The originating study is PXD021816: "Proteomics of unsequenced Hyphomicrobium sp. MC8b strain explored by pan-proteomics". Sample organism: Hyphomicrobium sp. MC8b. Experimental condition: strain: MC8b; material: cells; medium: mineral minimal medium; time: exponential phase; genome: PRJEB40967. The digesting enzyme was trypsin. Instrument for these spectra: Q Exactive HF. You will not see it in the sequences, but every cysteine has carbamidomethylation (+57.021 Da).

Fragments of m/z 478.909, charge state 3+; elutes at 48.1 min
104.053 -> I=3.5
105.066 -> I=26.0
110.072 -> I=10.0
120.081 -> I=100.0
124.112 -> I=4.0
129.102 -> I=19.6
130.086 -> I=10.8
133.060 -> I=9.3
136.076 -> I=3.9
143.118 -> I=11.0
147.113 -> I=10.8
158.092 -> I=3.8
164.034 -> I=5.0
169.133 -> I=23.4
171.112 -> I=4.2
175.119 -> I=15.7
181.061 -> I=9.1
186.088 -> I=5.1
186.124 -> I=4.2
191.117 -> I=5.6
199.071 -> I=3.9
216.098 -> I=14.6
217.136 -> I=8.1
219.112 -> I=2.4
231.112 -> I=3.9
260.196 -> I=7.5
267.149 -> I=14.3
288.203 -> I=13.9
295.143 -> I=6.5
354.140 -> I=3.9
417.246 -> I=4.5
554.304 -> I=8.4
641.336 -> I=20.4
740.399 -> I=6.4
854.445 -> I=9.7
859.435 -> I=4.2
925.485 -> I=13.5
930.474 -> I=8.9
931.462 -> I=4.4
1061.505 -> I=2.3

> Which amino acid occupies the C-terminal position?
Residue: arginine (R).

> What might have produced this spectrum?
SQFFANVSHELR
Posterior probability: 99%
Alternative assignments: none in contention

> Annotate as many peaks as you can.
110.072 [immonium H] | 120.081 [immonium F] | 158.092 [y1-17] | 175.119 [y1] | 186.088 [int. AN] | 191.117 [int. FA-28] | 199.071 [b2-17] | 216.098 [b2] | 219.112 [int. FA] | 267.149 [int. FF-28] | 288.203 [y2] | 295.143 [int. FF] | 354.140 [int. SHE] | 417.246 [y3] | 554.304 [y4] | 641.336 [y5] | 740.399 [y6] | 854.445 [y7] | 925.485 [y8]

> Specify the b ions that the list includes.
b2.